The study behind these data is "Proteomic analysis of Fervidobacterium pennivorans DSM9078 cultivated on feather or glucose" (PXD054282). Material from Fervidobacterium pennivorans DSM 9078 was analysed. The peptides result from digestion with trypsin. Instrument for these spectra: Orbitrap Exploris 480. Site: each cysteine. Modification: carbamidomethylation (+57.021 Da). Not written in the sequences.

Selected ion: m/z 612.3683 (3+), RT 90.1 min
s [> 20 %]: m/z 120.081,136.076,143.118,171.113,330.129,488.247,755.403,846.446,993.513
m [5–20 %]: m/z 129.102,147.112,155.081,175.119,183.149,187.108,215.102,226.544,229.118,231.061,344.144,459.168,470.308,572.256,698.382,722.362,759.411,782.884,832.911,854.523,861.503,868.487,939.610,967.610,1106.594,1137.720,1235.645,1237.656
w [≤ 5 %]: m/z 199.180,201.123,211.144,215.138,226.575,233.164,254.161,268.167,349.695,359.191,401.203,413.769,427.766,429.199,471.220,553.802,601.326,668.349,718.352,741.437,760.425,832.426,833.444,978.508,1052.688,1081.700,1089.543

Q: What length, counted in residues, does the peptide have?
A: The peptide is 17 residues long.

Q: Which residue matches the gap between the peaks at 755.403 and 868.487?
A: The step is 113.084; leucine or isoleucine (L/I) has residue mass 113.084 and matches it.

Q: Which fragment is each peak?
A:
175.119,y1+ +R
488.247,y4+ +PTD
601.326,y5+ +L
698.382,y6+ +P
349.695,y6++
755.403,y7+ +G
868.487,y8+ +L
861.503,y16++
171.113,b2+ +IG
854.523,b8+
427.766,b8++
967.610,b9+ +L
1137.720,b11+ +LG
471.220,y4-NH3+
143.118,a2+
939.610,a9+
155.081,int GP
183.149,int PI-CO
211.144,int PI
254.161,int RP
268.167,int LGP
120.081,Imm-F

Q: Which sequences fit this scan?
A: IGLGRPIFLLGPLPTDR 0.98
Probable co-eluting peptide: GIVDDVELFSFPRPDK/3 at m/z 611.98, with y1+ 147.112, y3+ 359.191, y6+ 759.411, y7+ 846.446, y8+ 993.513, y9+ 1106.594, y10+ 1235.645